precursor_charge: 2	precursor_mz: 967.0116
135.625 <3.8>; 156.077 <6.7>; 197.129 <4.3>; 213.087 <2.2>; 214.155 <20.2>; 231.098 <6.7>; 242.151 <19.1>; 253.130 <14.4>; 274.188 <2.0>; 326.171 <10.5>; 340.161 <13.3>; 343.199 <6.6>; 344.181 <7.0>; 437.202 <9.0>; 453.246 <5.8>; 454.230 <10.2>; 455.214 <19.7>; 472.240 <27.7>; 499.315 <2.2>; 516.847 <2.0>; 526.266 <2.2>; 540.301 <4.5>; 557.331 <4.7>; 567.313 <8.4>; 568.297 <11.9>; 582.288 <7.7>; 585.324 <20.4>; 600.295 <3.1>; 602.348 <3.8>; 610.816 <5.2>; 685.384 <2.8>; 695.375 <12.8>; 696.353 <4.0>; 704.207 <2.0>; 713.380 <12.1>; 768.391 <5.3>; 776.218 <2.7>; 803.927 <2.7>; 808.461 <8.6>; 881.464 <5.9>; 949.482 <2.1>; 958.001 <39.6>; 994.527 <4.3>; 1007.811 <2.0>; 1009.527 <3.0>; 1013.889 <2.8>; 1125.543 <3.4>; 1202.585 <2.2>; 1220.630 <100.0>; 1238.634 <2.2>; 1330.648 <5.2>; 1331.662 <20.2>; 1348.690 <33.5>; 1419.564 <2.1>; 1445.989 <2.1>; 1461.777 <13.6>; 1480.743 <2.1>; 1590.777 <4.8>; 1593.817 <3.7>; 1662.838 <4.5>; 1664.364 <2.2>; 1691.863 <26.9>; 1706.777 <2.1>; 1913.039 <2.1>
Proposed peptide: QITEIQPEWLLEISPH, probability 0.99
Chemical formula: C89H137N21O27; Theoretical neutral mass: 1931.9993 Da; Precursor error: +4.8 ppm; Bond coverage: 13 of 15; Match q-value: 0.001
Peak labels: 156.08 is y1, 213.09 is TE-H2O internal, 214.16 is a2, 231.10 is TE internal, 242.15 is b2, 253.13 is y2, 326.17 is b3-NH3, 340.16 is y3, 343.20 is b3, 344.18 is ITE internal, 453.25 is y4, 454.23 is b4-H2O, 455.21 is b4-NH3, 472.24 is b4, 526.27 is PEWL internal, 557.33 is a5, 567.31 is b5-H2O, 568.30 is b5-NH3, 582.29 is y5, 585.32 is b5, 610.82 is y10²⁺, 685.38 is a6, 695.38 is y6, 696.35 is b6-NH3, 713.38 is b6, 768.39 is PEWLLE internal, 808.46 is y7, 958.00 is prec-H2O²⁺, 994.53 is y8, 1125.54 is b9, 1220.63 is y10, 1238.63 is b10, 1331.66 is y11-NH3, 1348.69 is y11, 1461.78 is y12, 1691.86 is y14

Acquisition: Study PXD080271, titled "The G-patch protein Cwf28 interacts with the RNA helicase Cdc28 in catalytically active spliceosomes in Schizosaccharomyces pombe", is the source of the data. This one is from Schizosaccharomyces pombe. Recorded for this sample: strain: h- cwf28-TAP::KanMX4; genotype: Cwf28 C-terminally TAP-tagged; material: tandem affinity purification eluate from cells; treatment: bait: Cwf28-TAP; medium: YE + 5S, 32 °C; extract: tandem affinity purification, tryptic digest. Digestion: trypsin. MS/MS on LTQ Orbitrap Elite, fragmentation by HCD.